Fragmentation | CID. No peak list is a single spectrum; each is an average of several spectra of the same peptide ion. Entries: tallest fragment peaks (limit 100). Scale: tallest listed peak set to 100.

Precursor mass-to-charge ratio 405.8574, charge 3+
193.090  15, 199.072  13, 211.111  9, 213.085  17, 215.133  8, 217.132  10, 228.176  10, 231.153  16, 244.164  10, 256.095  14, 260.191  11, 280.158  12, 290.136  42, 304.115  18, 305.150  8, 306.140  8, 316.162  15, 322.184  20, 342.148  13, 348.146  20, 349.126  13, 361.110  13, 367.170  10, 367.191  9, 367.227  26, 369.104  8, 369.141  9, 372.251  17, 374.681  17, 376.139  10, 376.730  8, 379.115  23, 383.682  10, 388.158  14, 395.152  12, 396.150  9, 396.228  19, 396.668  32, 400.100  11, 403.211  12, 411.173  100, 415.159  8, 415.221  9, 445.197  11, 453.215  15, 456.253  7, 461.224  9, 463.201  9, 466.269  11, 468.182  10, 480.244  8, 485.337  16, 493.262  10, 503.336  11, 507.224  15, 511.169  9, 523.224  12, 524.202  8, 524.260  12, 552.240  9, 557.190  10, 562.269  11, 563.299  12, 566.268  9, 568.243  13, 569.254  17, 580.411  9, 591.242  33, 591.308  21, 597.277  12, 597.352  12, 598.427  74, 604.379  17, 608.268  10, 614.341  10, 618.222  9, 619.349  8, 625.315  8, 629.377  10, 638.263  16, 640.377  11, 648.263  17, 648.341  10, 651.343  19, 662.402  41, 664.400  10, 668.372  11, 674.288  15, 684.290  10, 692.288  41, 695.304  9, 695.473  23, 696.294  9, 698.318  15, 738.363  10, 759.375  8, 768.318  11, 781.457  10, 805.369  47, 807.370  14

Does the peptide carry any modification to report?
Yes, record carbamidomethylation on C1.

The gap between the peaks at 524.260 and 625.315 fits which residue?
A gap of 101.055 fits threonine (T), residue mass 101.048.

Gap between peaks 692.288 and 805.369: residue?
The residue matching the gap of 113.081 is leucine or isoleucine (L/I), residue mass 113.084.

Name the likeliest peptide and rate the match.
C(+57.02)IHITWDDR
Probability: 98%
Other possibilities: -

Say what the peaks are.
  290.136 y2
  411.173 b3
  463.201 y7-NH3²⁺
  524.260 b4
  591.242 y4
  608.268 precursor²⁺
  625.315 b5
  674.288 y5-H2O
  692.288 y5
  805.369 y6